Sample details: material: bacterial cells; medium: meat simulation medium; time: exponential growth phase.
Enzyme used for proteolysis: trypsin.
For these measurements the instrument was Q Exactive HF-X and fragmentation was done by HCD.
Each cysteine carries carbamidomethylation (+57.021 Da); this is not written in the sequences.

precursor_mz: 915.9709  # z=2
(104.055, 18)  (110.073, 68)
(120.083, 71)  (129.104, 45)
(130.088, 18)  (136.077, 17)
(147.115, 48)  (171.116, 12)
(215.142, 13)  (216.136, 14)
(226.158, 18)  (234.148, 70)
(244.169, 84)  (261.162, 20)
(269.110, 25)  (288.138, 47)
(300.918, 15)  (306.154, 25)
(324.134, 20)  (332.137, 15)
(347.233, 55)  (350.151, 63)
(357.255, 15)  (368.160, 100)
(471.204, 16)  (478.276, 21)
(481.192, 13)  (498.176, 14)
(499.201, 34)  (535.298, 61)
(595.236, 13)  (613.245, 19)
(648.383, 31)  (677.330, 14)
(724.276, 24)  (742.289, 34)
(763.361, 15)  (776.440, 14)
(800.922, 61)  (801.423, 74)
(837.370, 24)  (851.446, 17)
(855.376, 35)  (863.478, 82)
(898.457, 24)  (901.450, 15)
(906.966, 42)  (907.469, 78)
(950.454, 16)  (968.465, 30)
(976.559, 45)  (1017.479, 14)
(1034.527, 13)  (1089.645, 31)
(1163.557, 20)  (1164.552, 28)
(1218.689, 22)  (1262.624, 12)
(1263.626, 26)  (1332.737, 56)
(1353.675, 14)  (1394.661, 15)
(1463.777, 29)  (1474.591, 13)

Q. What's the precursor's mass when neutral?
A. Applying (m/z − 1.00728) × 2 yields 1829.927 Da.

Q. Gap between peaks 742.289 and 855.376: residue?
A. The gap is 113.087, which matches leucine or isoleucine (L/I), residue mass 113.084.

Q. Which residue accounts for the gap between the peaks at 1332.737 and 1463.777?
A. The spacing comes out at 131.040. That corresponds to methionine (M), residue mass 131.040.

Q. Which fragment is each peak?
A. y1 +K at 147.115 | y2 +S at 234.148 | y3 +L at 347.233 | y4 +M at 478.276 | y5 +G at 535.298 | y6 +L at 648.383 | y7 +Q at 776.440 | y8 +S at 863.478 | y9 +I at 976.559 | y10 +L at 1089.645 | y11 +E at 1218.689 | y12 +N at 1332.737 | y13 +M at 1463.777 | y14 2+ +H at 800.922 | y15 2+ +T at 851.446 | b3 +ETH at 368.160 | b4 +M at 499.201 | b5 +N at 613.245 | b6 +E at 742.289 | b7 +L at 855.376 | b8 +I at 968.465 | b12 at 1353.675 | b12 2+ at 677.330 | y1-H2O at 129.104 | y1-NH3 at 130.088 | y2-H2O at 216.136 | b3-H2O at 350.151 | b4-H2O at 481.192 | b5-H2O at 595.236 | b6-H2O at 724.276 | b7-H2O at 837.370 | b8-H2O at 950.454 | a4 at 471.204 | precursor-H2O 2+ at 906.966 | internal LG at 171.116 | internal HM at 269.110 | immonium M at 104.055 | immonium H at 110.073 | y14 2+ isotope at 801.423 | precursor-H2O 2+ isotope at 907.469

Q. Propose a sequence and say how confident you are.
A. ETHMNELISQLGMLSK
Confidence: 0.99
Probable co-eluting peptide: GTFMMVFDHYEDLPK (2+, m/z 915.43): y2 at 244.169 | y3 at 357.255 | y7 at 901.450 | y9 at 1163.557 | y10 at 1262.624